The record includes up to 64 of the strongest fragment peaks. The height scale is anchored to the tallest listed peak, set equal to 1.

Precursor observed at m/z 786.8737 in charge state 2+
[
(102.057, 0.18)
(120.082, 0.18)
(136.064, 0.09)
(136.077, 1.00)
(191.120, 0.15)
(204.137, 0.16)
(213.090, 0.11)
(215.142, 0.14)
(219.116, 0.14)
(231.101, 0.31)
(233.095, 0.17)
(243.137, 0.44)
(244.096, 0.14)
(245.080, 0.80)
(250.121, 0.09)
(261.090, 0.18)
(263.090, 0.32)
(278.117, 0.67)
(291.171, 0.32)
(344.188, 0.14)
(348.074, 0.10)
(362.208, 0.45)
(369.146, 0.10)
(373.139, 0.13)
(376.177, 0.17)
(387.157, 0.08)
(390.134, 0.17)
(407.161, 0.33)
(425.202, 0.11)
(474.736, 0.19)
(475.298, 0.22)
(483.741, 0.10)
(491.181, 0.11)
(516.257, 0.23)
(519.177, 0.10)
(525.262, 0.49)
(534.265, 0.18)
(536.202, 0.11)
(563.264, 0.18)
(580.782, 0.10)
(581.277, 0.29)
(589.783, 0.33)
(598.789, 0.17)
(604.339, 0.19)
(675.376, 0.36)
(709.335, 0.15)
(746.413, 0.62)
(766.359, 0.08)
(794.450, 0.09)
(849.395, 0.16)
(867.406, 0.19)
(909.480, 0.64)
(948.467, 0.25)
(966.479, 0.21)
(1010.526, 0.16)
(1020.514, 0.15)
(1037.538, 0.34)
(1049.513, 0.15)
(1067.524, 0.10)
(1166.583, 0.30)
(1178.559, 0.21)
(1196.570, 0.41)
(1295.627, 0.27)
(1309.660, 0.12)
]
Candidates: {"YNEEQYAAEIASGK": "99%"}
PTMs: none; Elemental formula: C68H101N17O26; Theoretical neutral mass: 1571.7104 Da; Explained intensity: 51%; Backbone bonds with an ion: 11 of 13; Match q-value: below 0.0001; Source protein: Ribosomal RNA small subunit methyltransferase H (rsmH, A0A9Q3SYA9); Protein positions: 61-74; Species: Leuconostoc gasicomitatum; Observed mass: 1571.733 Da; Order not shown by the fragments: Y1-N2, G13-K14
Peak identities:
imm. Y 136.077
b2 278.117
y9 909.480
y8 746.413
y4 362.208
int EI 243.137
y7 675.376
y10 1037.538
b3 407.161
y3 291.171
y11 1166.583
y12 1295.627
y5 475.298
y6 604.339
imm. E 102.057
b2-NH3 261.090
b3-NH3 390.134
y2 204.137
y10-NH3 1020.514
int EI-CO 215.142
int NEE 373.139
b4 536.202
int EEQ-H2O 369.146
b4-NH3 519.177
a2 250.121
int EEQ 387.157
Likely co-fragmented peptide: EGGHTVGAGTVTEIED [z=2] - b3 244.096, y2 263.090, y3 376.177, b6 581.277, b8 709.335, b9 766.359, b10 867.406, b11 966.479, b12 1067.524, b13 1196.570, b14 1309.660

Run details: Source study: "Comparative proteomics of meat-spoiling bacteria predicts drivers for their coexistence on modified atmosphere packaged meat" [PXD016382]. Recorded for this sample: material: bacterial cells; medium: meat simulation medium; time: exponential growth phase. Proteins were proteolysed with trypsin. Tandem mass spectra were obtained on Q Exactive HF-X by means of HCD fragmentation.